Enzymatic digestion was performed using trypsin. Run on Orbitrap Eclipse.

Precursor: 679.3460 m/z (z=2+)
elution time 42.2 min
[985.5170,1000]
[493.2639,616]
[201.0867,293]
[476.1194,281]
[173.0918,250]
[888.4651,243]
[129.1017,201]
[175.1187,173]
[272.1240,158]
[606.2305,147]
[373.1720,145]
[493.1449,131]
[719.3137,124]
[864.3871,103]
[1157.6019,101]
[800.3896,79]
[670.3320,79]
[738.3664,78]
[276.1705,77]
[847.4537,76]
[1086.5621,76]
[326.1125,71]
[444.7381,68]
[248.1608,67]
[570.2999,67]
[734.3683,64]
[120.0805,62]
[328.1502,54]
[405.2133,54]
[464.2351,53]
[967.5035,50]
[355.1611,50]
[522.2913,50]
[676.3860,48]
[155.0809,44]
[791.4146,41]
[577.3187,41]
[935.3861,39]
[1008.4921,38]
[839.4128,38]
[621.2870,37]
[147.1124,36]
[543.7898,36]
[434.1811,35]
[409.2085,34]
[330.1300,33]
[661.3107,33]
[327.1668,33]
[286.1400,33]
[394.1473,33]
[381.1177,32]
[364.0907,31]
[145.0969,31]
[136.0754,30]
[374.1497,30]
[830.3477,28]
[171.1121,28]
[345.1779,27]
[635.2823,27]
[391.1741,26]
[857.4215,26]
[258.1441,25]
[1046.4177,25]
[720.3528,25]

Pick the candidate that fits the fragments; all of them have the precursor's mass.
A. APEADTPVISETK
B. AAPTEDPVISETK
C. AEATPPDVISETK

Best fit: C

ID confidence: high, 99%
Interpreted peaks: 129.10: y1-H2O, 147.11: y1, 173.09: a2, 201.09: b2, 248.16: y2, 272.12: b3, 345.18: a4, 355.16: b4-H2O, 373.17: b4, 409.21: internal-PPDV, 444.74: y8++, 464.24: y4, 493.26: y9++, 522.29: internal-PPDVI, 543.79: y10++, 570.30: y11-H2O++, 577.32: y5, 670.33: precursor-H2O++, 676.39: y6, 791.41: y7, 888.47: y8, 967.50: y9-H2O, 985.52: y9, 1086.56: y10, 1157.60: y11